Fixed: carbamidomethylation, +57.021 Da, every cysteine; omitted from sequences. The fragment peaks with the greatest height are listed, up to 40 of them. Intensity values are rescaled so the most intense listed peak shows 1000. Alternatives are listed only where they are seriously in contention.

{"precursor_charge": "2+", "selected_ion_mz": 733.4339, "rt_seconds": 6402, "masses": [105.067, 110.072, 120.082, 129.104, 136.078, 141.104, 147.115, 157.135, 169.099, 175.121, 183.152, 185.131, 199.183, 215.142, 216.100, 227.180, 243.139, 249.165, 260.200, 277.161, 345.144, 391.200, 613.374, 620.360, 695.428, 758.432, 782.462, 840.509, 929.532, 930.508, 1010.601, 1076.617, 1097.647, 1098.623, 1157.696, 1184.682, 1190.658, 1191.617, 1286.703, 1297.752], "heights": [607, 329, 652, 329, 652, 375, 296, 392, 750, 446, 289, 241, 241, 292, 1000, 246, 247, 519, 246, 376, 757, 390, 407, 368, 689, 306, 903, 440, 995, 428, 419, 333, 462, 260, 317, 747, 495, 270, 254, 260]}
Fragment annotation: 175.121 (y1+), 613.374 (y5+), 840.509 (y7+), 1010.601 (y9+), 1097.647 (y10+), 1184.682 (y11+), 1297.752 (y12+), 169.099 (b2+), 141.104 (a2+)
First choice: APLSSGINLPLLDR (near certain, 99%)
Chemical formula: C65H112N18O20
Monoisotopic mass: 1464.8300 Da
Precursor error: +15.8 ppm
Protein: Ephrin type-B receptor 2 (EPHB2, P29323)
Organism: Homo sapiens
Observed mass: 1464.853 Da

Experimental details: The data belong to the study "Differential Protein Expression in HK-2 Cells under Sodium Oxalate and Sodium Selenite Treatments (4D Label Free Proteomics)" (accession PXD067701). The sample was taken from Homo sapiens. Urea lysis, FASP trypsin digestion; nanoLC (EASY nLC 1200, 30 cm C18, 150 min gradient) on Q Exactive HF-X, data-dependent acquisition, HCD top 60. The sample: strain: HK-2; material: cells. Peptides were generated by digestion with trypsin. The fragments were produced by HCD.